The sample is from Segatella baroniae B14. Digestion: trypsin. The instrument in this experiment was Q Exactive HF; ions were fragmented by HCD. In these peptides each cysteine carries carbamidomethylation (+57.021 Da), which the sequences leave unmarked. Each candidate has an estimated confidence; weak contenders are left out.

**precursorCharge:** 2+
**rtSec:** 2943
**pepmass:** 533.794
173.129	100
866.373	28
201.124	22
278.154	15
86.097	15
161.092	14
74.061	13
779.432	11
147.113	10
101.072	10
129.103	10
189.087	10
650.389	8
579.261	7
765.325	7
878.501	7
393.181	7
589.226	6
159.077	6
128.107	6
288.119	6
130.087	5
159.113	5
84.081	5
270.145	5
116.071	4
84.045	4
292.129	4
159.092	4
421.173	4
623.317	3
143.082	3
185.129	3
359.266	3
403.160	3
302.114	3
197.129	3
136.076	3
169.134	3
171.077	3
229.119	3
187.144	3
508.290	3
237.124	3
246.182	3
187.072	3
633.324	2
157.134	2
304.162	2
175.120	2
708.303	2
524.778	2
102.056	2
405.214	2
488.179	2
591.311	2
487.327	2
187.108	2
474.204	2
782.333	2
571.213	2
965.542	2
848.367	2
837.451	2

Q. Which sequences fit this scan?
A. TSVEYQLVK, 99%

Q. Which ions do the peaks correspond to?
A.
147.113  y1
246.182  y2
359.266  y3
487.327  y4
650.389  y5
779.432  y6
878.501  y7
965.542  y8
189.087  b2
129.103  y1-18
130.087  y1-17
171.077  b2-18
270.145  b3-18
74.061  a1
161.092  a2
403.160  internal EYQ-18
405.214  internal YQL
421.173  internal EYQ
84.045  imm(E-18)
84.081  imm(K-17)
86.097  imm(L/I)
101.072  imm(Q)
102.056  imm(E)
136.076  imm(Y)

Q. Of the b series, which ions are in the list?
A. b2.

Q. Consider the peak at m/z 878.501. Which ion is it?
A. At m/z 878.501 the ion is y7, which denotes the last 7 residues (VEYQLVK), charge 1+.